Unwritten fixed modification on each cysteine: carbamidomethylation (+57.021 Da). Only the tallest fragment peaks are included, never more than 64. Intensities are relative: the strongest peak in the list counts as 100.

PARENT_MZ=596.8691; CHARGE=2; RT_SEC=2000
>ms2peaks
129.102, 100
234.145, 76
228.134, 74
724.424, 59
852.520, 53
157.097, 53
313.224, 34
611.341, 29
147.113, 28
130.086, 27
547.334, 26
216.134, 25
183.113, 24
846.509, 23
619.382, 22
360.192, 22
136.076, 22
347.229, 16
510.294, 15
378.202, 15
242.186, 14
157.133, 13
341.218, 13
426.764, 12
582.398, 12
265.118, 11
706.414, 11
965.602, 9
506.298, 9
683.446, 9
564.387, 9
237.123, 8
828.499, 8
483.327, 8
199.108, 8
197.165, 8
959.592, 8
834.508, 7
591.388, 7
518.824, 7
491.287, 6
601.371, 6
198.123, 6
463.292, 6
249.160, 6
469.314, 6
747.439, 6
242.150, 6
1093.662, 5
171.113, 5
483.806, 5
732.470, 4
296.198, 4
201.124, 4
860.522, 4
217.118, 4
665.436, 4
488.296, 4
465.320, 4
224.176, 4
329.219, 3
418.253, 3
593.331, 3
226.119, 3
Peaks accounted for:
147.113 y_1
234.145 y_2
347.229 y_3
510.294 y_4
611.341 y_5
724.424 y_6
852.520 y_7
426.764 y_7²⁺
965.602 y_8
518.824 y_9²⁺
1093.662 y_10
547.334 y_10²⁺
157.097 b_2
228.134 b_3
341.218 b_4
469.314 b_5
582.398 b_6
683.446 b_7
846.509 b_8
959.592 b_9
130.086 y_1-NH3
216.134 y_2-H2O
217.118 y_2-NH3
329.219 y_3-H2O
593.331 y_5-H2O
706.414 y_6-H2O
834.508 y_7-H2O
418.253 y_7-NH3²⁺
564.387 b_6-H2O
665.436 b_7-H2O
828.499 b_8-H2O
129.102 a_2
313.224 a_4
183.113 internal IS-H2O
201.124 internal IS
237.123 internal TY-CO
242.150 internal GAI
242.186 internal IK
265.118 internal TY
360.192 internal LTY-H2O
378.202 internal LTY
491.287 internal LTYI
506.298 internal KLTY
136.076 immonium Y
Candidate: VGAIKLTYISK
Estimated confidence: secure, 99%
Modified residues: none
Formula: C56H97N13O15
Calculated monoisotopic mass: 1191.7227 Da
Error: +0.8 ppm
Protein's organism: Homo sapiens
Neutral mass: 1191.724 Da
Order not fixed by the main ion series: none

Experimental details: Species: Homo sapiens. Enzyme used for proteolysis: trypsin. MS2 fragmentation method: HCD.